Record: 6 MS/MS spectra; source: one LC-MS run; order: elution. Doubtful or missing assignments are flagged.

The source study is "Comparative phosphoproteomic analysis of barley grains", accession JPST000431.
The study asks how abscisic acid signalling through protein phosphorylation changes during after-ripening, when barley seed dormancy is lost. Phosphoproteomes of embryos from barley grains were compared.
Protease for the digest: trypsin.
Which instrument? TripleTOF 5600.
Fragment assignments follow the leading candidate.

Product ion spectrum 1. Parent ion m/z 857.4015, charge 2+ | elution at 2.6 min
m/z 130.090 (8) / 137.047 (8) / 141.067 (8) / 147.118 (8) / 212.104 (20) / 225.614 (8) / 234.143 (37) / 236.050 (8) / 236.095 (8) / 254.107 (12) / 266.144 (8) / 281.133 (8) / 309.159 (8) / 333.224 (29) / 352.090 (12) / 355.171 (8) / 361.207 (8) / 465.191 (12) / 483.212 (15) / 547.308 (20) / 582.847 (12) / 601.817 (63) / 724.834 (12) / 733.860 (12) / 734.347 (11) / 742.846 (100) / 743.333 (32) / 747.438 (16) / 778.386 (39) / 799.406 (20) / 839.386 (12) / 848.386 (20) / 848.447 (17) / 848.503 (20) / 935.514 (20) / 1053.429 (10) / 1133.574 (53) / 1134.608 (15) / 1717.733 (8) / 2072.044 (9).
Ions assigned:
mz,ion
742.85,y14²⁺
601.82,y12-H3PO4²⁺
234.14,y2
848.39,prec-H2O²⁺
212.10,b3-H2O
547.31,y5
935.51,y9
747.44,y7
483.21,b6-H3PO4
352.09,internal PSS(+79.97)
734.35,y14-NH3²⁺
141.07,b2-H2O
309.16,b4-H2O
Potential peptides:
* GTAPSS(+79.97)PTSTSLDVVSK	fairly high
Backbone bonds with an ion: 5 of 16

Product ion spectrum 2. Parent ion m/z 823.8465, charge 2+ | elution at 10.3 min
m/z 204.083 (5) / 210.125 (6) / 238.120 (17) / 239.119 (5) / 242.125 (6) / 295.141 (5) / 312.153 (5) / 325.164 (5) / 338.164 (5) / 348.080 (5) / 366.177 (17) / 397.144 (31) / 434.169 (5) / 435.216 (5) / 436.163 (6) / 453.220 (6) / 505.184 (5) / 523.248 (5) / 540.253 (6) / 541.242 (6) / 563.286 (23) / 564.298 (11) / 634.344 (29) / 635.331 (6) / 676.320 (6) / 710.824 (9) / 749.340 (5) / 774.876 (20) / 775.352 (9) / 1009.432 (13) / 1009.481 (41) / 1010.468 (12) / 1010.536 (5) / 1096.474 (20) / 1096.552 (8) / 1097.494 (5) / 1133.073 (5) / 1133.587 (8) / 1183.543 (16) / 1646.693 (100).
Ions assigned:
mz,ion
1646.69,prec
1009.48,y9
563.29,y5
366.18,b5-H3PO4
1183.54,y11
710.82,y14-H3PO4²⁺
540.25,y10-NH3²⁺
676.32,y13²⁺
295.14,b4-H3PO4
Potential peptides:
* AGS(+79.97)PASSPYDAPGSFR	fairly high
Backbone bonds with an ion: 4 of 15

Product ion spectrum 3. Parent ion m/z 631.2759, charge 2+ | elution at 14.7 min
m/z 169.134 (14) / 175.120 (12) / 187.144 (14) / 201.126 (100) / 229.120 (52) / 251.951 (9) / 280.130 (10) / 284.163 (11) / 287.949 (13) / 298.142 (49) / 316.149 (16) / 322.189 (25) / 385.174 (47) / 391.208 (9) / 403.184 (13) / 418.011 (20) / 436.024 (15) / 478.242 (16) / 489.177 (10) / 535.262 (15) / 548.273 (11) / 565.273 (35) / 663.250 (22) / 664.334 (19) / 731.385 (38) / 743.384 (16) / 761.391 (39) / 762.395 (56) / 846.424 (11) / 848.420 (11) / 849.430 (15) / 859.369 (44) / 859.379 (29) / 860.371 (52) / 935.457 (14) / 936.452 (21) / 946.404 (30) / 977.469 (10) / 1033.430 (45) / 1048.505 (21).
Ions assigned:
mz,ion
201.13,a2
229.12,b2
298.14,b3-H2O
385.17,b4-H2O
1033.43,y9
859.37,y7
761.39,y7-H3PO4
565.27,y5-H3PO4
946.40,y8
322.19,y2
663.25,y5
664.33,y6-H3PO4
478.24,y4-H3PO4
316.15,b3
935.46,y9-H3PO4
403.18,b4
175.12,y1
848.42,y8-H3PO4
284.16,internal SPV
489.18,y3
391.21,y3-H3PO4
Potential peptides:
* DLSSPVSSS(+79.97)FR	fairly high
Backbone bonds with an ion: 7 of 10

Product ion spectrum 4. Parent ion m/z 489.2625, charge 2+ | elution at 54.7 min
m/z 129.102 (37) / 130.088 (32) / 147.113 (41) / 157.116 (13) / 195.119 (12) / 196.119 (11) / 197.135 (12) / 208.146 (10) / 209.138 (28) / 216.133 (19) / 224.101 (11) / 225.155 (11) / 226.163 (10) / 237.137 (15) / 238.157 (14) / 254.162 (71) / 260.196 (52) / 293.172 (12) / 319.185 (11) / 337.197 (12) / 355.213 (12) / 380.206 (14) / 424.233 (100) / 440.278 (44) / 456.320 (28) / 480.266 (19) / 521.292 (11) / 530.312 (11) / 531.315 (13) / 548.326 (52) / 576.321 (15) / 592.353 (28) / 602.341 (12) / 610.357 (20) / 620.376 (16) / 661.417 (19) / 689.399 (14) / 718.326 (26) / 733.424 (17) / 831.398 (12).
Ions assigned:
mz,ion
424.23,b4-H3PO4
254.16,b2
260.20,y2
440.28,prec-H3PO4²⁺
147.11,y1
129.10,y1-H2O
130.09,y1-NH3
456.32,y4
718.33,b6
480.27,prec-H2O²⁺
733.42,b7-H3PO4
237.14,b2-NH3
355.21,b3
337.20,b3-H2O
831.40,b7
521.29,b5-H3PO4
226.16,a2
Potential peptides:
* RPTS(+79.97)PVLK	fairly high
* RPT(+79.97)SPVLK	very low
The peaks do not settle the modification site.
Backbone bonds with an ion: 5 of 7

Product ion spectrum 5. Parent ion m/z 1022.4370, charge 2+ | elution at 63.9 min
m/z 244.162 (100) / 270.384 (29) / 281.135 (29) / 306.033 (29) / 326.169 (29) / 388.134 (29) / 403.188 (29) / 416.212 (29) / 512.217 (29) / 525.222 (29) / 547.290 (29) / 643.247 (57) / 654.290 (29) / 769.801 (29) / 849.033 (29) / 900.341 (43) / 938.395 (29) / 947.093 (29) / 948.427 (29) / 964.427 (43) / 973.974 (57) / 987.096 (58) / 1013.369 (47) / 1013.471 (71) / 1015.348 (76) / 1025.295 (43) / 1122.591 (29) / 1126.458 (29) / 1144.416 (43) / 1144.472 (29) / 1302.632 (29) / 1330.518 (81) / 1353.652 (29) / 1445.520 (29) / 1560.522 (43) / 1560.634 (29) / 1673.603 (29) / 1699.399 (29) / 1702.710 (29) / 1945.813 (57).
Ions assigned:
mz,ion
244.16,y2
1330.52,y11
643.25,y5
900.34,y8
1144.42,y10
1560.52,y13
512.22,y4
1445.52,y12
1673.60,y14
1702.71,b15-H3PO4
Potential peptides:
* KIELDDWEDAADMST(+79.97)PK	medium
* KIELDDWEDAADMS(+79.97)TPK	very low
The peaks do not settle the modification site.

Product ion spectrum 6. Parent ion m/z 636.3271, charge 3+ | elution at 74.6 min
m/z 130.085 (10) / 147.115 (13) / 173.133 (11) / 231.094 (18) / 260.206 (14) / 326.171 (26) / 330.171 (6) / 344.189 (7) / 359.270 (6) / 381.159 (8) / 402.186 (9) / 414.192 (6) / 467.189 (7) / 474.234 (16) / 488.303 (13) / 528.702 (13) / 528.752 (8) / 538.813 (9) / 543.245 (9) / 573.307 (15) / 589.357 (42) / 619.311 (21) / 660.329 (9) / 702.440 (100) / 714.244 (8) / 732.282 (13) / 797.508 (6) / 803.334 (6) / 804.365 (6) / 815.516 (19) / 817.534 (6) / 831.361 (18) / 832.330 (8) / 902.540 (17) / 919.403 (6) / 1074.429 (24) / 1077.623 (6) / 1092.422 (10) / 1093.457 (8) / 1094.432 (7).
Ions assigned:
mz,ion
702.44,y6
589.36,y5
1074.43,b10-H2O
815.52,y7
831.36,b7
902.54,y8
147.12,y1
732.28,b6
488.30,y4
130.09,y1-NH3
538.81,y10²⁺
359.27,y3
797.51,y7-H2O
Potential peptides:
* DDERESVSSSILTEVIK	high
Backbone bonds with an ion: 9 of 16